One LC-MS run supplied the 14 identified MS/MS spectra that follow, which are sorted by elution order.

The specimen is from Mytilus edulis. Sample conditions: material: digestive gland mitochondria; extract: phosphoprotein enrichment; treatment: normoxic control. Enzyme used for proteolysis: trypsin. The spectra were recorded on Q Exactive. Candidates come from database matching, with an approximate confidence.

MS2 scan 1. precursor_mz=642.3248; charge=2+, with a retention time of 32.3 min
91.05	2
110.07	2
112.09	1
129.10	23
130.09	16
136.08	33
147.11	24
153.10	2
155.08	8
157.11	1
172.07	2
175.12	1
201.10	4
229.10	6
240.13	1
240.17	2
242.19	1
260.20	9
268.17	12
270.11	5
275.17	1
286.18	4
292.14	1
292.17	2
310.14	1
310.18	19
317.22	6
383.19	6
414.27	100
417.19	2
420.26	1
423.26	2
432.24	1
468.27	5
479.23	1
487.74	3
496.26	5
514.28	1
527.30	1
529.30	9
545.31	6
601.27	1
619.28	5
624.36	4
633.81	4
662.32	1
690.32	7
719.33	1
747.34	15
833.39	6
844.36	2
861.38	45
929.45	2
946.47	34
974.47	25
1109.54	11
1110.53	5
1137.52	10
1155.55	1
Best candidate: RMETTAGNLYK (secure, 99%)
Annotation:
y1: 147.11
y2: 310.18
y3: 423.26
b3: 417.19
b5: 619.28
b5++: 310.14
b6: 690.32
b7: 747.34
b8: 861.38
b9: 974.47
b9++: 487.74
b10: 1137.52
y1-H2O: 129.10
y1-NH3: 130.09
y2-H2O: 292.17
y10-H2O: 1109.54
y10-NH3: 1110.53
b5-H2O: 601.27
b8-NH3: 844.36
b9-NH3++: 479.23
a6: 662.32
a8: 833.39
a9: 946.47
precursor-NH3++: 633.81
int GN: 172.07
R-NH3 immonium: 112.09
Y immonium: 136.08

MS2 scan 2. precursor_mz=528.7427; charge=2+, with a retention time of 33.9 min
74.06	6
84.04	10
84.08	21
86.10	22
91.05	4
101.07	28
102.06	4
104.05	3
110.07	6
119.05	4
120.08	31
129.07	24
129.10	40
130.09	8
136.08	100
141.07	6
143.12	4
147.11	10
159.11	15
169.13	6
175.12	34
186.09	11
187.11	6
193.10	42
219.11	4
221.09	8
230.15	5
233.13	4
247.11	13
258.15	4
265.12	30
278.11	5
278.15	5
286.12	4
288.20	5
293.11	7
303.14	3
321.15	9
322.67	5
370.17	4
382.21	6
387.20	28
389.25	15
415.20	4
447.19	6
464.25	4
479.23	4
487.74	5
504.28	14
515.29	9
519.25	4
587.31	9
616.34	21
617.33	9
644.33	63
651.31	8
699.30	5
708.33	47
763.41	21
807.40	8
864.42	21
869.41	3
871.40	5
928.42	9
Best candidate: GAGYGM(ox)DTIR (secure, 99%)
Annotation:
y1: 175.12
y2: 288.20
y3: 389.25
y4: 504.28
y5: 651.31
y6: 708.33
y7: 871.40
y8: 928.42
b2: 129.07
b3: 186.09
y5-CH4SO: 587.31
y6-CH4SO: 644.33
y7-CH4SO: 807.40
y8-CH4SO: 864.42
a2: 101.07
int GYG: 278.11
T immonium: 74.06
L/I immonium: 86.10
M immonium: 104.05
Y immonium: 136.08

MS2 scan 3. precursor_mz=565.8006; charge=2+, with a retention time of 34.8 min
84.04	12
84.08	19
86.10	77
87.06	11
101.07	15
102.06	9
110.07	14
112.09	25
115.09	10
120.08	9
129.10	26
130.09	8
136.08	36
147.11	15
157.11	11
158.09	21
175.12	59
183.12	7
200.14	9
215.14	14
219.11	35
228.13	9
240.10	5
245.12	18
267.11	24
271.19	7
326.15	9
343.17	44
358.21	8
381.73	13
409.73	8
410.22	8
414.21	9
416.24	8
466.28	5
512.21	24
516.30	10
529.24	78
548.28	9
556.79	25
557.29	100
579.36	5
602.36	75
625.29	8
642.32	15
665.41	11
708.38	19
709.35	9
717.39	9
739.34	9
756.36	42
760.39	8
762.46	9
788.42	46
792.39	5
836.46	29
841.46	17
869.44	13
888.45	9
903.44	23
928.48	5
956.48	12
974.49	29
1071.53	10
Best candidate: RADADINLSR (secure, 99%)
Annotation:
y1: 175.12
y5: 602.36
y6: 717.39
y7: 788.42
y8: 903.44
y9: 974.49
b3: 343.17
b4: 414.21
b5: 529.24
b6: 642.32
b7: 756.36
b8: 869.44
b9: 956.48
y1-H2O: 157.11
y1-NH3: 158.09
y2-NH3: 245.12
y3-NH3: 358.21
b3-NH3: 326.15
b5-NH3: 512.21
b6-NH3: 625.29
b7-NH3: 739.34
a8: 841.46
a9: 928.48
precursor-H2O++: 556.79
precursor-NH3++: 557.29
int IN-CO: 200.14
int IN: 228.13
L/I immonium: 86.10
N immonium: 87.06
R-NH3 immonium: 112.09

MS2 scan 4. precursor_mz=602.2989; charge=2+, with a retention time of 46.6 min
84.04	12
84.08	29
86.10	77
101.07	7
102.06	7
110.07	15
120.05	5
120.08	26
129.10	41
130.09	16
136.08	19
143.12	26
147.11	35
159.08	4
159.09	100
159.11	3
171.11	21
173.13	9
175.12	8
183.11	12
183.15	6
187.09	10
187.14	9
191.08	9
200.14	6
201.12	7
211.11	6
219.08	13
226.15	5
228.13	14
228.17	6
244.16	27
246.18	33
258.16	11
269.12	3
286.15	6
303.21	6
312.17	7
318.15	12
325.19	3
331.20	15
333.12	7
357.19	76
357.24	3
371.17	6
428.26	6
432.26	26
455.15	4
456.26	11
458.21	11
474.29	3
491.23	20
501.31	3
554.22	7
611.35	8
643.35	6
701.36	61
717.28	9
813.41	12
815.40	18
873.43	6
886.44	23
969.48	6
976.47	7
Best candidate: GLM(ox)ANPIC(cam)SPK (probable, 95%); alternatively GIM(ox)ANPIC(cam)SPK (outside chance, 5%)
Annotation (first sequence):
y1: 147.11
y2: 244.16
y3: 331.20
y4: 491.23
y6: 701.36
y7: 815.40
y8: 886.44
b2: 171.11
b3: 318.15
y1-H2O: 129.10
y1-NH3: 130.09
y2-H2O: 226.15
y9-CH4SO: 969.48
b4-CH4SO: 325.19
b4-H2O: 371.17
a2: 143.12
int M(ox)AN: 333.12
int PIC(cam)S: 458.21
K-NH3 immonium: 84.08
L/I immonium: 86.10

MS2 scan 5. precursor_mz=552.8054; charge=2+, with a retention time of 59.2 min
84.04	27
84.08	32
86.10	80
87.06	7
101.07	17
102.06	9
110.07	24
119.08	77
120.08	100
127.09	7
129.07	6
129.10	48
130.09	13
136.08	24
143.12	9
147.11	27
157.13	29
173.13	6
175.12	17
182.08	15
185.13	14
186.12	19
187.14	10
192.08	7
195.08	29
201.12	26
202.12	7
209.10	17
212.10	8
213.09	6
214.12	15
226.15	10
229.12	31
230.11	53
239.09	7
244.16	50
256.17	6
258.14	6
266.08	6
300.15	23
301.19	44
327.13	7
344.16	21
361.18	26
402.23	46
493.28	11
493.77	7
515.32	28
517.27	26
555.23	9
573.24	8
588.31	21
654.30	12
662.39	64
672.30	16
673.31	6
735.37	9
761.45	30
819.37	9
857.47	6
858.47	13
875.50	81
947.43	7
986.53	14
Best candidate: TQNVFLTGPK (secure, 99%)
Annotation:
y1: 147.11
y2: 244.16
y3: 301.19
y4: 402.23
y5: 515.32
y6: 662.39
y7: 761.45
y8: 875.50
b2: 230.11
b3: 344.16
y1-H2O: 129.10
y1-NH3: 130.09
y2-H2O: 226.15
y8-NH3: 858.47
y9-NH3: 986.53
y9-H2O++: 493.28
y9-NH3++: 493.77
b2-H2O: 212.10
b2-NH3: 213.09
b3-NH3: 327.13
a2: 202.12
int NV-CO: 186.12
int NV: 214.12
int NVF: 361.18
Q-NH3 immonium: 84.04
K-NH3 immonium: 84.08
L/I immonium: 86.10
N immonium: 87.06
Q immonium: 101.07
F immonium: 120.08

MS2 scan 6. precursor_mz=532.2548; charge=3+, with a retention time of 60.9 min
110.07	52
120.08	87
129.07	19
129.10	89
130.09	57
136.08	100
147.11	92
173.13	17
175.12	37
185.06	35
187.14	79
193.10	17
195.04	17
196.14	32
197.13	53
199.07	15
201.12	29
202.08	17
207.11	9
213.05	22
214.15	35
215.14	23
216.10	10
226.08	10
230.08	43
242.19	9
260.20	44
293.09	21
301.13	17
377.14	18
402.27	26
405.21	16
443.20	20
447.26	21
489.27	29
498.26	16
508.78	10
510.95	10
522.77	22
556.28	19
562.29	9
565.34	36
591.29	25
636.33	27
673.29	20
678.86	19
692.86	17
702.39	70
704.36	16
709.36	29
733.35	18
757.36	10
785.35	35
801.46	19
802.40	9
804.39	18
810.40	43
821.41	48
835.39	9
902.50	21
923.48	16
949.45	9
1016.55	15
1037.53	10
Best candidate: DNEGYNTVHYAALK (secure, 99%)
Annotation:
y1: 147.11
y2: 260.20
y4: 402.27
y5: 565.34
y6: 702.39
y7: 801.46
y8: 902.50
y9: 1016.55
y9++: 508.78
b2: 230.08
y1-H2O: 129.10
y1-NH3: 130.09
y2-H2O: 242.19
b2-NH3: 213.05
a2: 202.08
int HYAA: 443.20
H immonium: 110.07
Y immonium: 136.08

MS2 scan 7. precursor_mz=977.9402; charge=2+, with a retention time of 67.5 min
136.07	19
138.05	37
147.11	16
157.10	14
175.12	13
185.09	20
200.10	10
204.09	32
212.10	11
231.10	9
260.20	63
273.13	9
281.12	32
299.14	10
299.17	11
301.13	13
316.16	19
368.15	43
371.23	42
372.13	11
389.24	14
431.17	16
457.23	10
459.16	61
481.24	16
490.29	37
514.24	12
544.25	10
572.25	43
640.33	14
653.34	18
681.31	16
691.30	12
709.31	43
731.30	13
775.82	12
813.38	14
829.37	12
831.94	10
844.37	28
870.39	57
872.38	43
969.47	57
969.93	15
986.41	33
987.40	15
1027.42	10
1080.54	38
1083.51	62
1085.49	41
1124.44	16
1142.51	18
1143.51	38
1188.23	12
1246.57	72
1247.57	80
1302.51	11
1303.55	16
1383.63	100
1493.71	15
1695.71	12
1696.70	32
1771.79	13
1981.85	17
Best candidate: SPNC(cam)IHYNVGC(cam)YTELK (secure, 99%)
Annotation:
y1: 147.11
y2: 260.20
y3: 389.24
y4: 490.29
y5: 653.34
y6: 813.38
y7: 870.39
y8: 969.47
y9: 1083.51
y10: 1246.57
y11: 1383.63
b2: 185.09
b3: 299.14
b4: 459.16
b5: 572.25
b6: 709.31
b7: 872.38
b8: 986.41
b9: 1085.49
b10: 1142.51
b11: 1302.51
b14: 1695.71
y3-H2O: 371.23
b3-H2O: 281.12
b6-H2O: 691.30
a2: 157.10
a4: 431.17
a5: 544.25
a6: 681.31
int PN: 212.10
int TE: 231.10
int HY-CO: 273.13
int HY: 301.13
int PNC(cam): 372.13
int HYNV: 514.24
Y immonium: 136.07
y10 iso1: 1247.57

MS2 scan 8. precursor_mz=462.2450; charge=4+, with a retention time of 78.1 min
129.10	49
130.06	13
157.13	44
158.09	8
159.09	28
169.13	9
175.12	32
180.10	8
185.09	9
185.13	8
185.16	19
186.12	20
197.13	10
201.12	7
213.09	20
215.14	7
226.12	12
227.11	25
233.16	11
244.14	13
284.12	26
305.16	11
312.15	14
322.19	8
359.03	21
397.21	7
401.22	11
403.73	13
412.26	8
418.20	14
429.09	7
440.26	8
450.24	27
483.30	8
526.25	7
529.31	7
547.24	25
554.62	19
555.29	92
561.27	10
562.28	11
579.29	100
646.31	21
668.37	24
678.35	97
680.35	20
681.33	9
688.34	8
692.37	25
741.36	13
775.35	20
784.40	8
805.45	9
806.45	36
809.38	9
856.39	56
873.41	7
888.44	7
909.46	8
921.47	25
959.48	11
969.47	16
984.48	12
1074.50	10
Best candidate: ALSRPVDWDKVEQFR (secure, 99%)
Annotation:
y1: 175.12
y2: 322.19
y3: 450.24
y4: 579.29
y5: 678.35
y6: 806.45
y6++: 403.73
y7: 921.47
y13+++: 554.62
b2: 185.13
y1-NH3: 158.09
y2-NH3: 305.16
y4-H2O: 561.27
a2: 157.13
int PVD: 312.15
int SRPV: 440.26
W immonium: 159.09

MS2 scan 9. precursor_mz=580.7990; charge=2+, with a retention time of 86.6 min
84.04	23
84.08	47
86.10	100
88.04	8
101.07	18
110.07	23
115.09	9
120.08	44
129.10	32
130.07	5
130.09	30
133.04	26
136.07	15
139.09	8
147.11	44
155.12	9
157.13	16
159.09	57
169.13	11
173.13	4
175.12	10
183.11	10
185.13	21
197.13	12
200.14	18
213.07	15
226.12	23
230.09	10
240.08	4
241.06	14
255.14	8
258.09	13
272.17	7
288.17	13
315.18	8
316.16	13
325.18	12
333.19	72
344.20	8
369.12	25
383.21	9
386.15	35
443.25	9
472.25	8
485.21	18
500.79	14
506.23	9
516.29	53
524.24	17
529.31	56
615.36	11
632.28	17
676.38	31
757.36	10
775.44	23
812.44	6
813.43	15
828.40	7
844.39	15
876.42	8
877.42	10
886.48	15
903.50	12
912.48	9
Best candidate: C(cam)PQVFPVWK (secure, 99%)
Annotation:
y1: 147.11
y2: 333.19
y4: 529.31
y5: 676.38
y6: 775.44
y7: 903.50
y8++: 500.79
b2: 258.09
b3: 386.15
b4: 485.21
b5: 632.28
b7: 828.40
y1-H2O: 129.10
y1-NH3: 130.09
y2-H2O: 315.18
y2-NH3: 316.16
y7-NH3: 886.48
b2-H2O: 240.08
b3-NH3: 369.12
a1: 133.04
a2: 230.09
int PV-CO: 169.13
int PV: 197.13
int PQ: 226.12
int PQV: 325.18
int VFP: 344.20
int PVW: 383.21
int PQVF: 472.25
Q-NH3 immonium: 84.04
K-NH3 immonium: 84.08
Q immonium: 101.07
F immonium: 120.08
W immonium: 159.09

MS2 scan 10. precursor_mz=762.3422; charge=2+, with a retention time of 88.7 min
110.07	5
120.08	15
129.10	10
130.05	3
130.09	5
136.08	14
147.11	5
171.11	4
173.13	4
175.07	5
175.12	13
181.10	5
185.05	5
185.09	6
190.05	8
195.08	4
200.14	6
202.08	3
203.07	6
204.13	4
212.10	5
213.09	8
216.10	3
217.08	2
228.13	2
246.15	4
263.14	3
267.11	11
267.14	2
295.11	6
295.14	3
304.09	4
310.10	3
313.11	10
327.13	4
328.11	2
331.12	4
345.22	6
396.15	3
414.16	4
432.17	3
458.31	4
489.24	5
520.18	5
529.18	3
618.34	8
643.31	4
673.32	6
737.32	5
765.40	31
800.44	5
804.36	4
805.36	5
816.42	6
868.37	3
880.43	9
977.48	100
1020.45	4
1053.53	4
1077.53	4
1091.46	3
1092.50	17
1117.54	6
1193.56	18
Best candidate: DSQTDPDFC(cam)IVAR (secure, 99%)
Annotation:
y1: 175.12
y2: 246.15
y3: 345.22
y4: 458.31
y5: 618.34
y6: 765.40
y7: 880.43
y8: 977.48
y8++: 489.24
y9: 1092.50
y10: 1193.56
b2: 203.07
b3: 331.12
b4: 432.17
b2-H2O: 185.05
b3-H2O: 313.11
b4-H2O: 414.16
b5-H2O: 529.18
a2: 175.07
int VA: 171.11
int DP-CO: 185.09
int DP: 213.09
int SQ: 216.10
int TD: 217.08
int DPD: 328.11
int PDFC(cam): 520.18
F immonium: 120.08

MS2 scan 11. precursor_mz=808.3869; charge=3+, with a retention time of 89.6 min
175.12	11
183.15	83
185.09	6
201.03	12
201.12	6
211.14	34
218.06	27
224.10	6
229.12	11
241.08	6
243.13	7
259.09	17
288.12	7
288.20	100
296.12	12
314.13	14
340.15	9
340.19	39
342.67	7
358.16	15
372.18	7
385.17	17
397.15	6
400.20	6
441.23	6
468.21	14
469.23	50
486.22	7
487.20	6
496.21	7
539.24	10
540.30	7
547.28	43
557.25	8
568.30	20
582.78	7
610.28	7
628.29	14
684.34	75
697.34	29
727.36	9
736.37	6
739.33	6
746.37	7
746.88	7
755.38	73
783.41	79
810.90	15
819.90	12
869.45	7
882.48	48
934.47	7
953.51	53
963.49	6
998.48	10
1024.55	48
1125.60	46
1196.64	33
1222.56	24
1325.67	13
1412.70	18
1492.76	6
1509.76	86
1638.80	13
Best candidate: GC(cam)PIEEVEPSEATAAVVHGSDLR (secure, 99%)
Annotation:
y1: 175.12
y2: 288.20
y5: 547.28
y6: 684.34
y6++: 342.67
y7: 783.41
y8: 882.48
y9: 953.51
y10: 1024.55
y11: 1125.60
y12: 1196.64
y13: 1325.67
y14: 1412.70
y15: 1509.76
y15++: 755.38
y16: 1638.80
y16++: 819.90
y19++: 998.48
b2: 218.06
y15-H2O++: 746.37
y16-H2O++: 810.90
int PI-CO: 183.15
int PS: 185.09
int EV-CO: 201.12
int PI: 211.14
int EV: 229.12
int EE-H2O: 241.08
int IE: 243.13
int EE: 259.09
int SEA: 288.12
int EPS-H2O: 296.12
int EPS: 314.13
int EEV-H2O: 340.15
int PIE: 340.19
int EEV: 358.16
int IEE: 372.18
int PSEA: 385.17
int HGSD: 397.15
int PIEE: 469.23
int PSEAT: 486.22
int EEVE: 487.20
int PIEEV: 568.30
int PIEEVE: 697.34
y15-H2O++ iso1: 746.88

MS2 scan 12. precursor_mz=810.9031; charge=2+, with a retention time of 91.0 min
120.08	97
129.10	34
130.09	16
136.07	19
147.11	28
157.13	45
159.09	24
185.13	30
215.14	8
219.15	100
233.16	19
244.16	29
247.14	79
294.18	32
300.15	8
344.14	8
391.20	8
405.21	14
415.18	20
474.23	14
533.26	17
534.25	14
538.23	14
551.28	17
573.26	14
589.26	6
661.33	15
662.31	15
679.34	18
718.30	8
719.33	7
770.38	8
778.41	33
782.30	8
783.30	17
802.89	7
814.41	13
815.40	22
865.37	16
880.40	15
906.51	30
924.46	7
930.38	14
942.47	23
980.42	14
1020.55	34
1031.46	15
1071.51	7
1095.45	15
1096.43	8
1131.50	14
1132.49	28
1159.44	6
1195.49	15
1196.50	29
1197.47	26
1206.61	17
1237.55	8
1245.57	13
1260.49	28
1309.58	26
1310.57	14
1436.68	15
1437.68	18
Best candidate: ALDDWNKVQQEFK (secure, 99%)
Annotation:
y1: 147.11
y2: 294.18
y4: 551.28
y5: 679.34
y6: 778.41
y7: 906.51
y8: 1020.55
y9: 1206.61
y10++: 661.33
y11: 1436.68
b2: 185.13
b3: 300.15
b4: 415.18
b8: 942.47
y1-H2O: 129.10
y1-NH3: 130.09
y3-H2O: 405.21
y4-H2O: 533.26
y4-NH3: 534.25
y5-NH3: 662.31
b8-H2O: 924.46
a2: 157.13
int LDD: 344.14
F immonium: 120.08
W immonium: 159.09
y11 iso1: 1437.68

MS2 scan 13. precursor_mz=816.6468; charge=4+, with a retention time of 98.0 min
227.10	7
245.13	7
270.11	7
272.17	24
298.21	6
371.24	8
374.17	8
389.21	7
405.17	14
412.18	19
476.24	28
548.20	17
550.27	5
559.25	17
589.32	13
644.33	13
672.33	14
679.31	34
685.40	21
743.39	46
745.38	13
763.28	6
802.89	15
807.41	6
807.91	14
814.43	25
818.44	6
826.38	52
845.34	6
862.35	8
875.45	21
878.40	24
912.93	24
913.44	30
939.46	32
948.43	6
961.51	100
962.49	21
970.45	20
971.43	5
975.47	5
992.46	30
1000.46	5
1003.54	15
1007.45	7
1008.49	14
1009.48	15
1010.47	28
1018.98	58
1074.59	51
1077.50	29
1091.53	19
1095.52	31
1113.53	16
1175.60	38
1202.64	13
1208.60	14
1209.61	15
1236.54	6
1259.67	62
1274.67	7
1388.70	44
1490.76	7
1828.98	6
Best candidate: DANIHEFISSLPDGYDTNVGDKGTQLSGGQK (probable, 90%)
Annotation:
y4: 389.21
y5: 476.24
y6: 589.32
y8: 818.44
y9: 875.45
y10: 1003.54
y12: 1175.60
y13: 1274.67
y14: 1388.70
y15++: 745.38
y16++: 802.89
y18++: 912.93
y19++: 970.45
y20++: 1018.98
b7-H2O++: 405.17
b9-H2O: 1009.48
b9-NH3: 1010.47
b11-H2O: 1209.61
int PDG: 270.11
int PDGYD: 548.20
y18++ iso1: 913.44

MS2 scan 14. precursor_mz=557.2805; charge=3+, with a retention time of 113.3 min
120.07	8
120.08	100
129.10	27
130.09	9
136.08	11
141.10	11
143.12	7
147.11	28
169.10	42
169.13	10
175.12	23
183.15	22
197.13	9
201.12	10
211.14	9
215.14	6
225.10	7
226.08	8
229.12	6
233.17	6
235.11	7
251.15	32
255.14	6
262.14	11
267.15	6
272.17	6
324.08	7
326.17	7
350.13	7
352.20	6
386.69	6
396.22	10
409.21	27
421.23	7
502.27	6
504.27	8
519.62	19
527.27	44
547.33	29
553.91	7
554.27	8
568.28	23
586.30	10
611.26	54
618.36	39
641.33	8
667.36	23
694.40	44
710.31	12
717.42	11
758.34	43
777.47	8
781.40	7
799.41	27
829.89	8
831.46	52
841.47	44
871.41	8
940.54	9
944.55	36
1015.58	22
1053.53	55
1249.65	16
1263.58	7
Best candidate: LHTFSVNLFSDFDK (secure, 99%)
Annotation:
y1: 147.11
y2: 262.14
y3: 409.21
y5: 611.26
y6: 758.34
y7: 871.41
b2: 251.15
b3: 352.20
b5: 586.30
b7: 799.41
y1-H2O: 129.10
y1-NH3: 130.09
b5-H2O: 568.28
b6-H2O: 667.36
b7-H2O: 781.40
int FSD: 350.13
F immonium: 120.08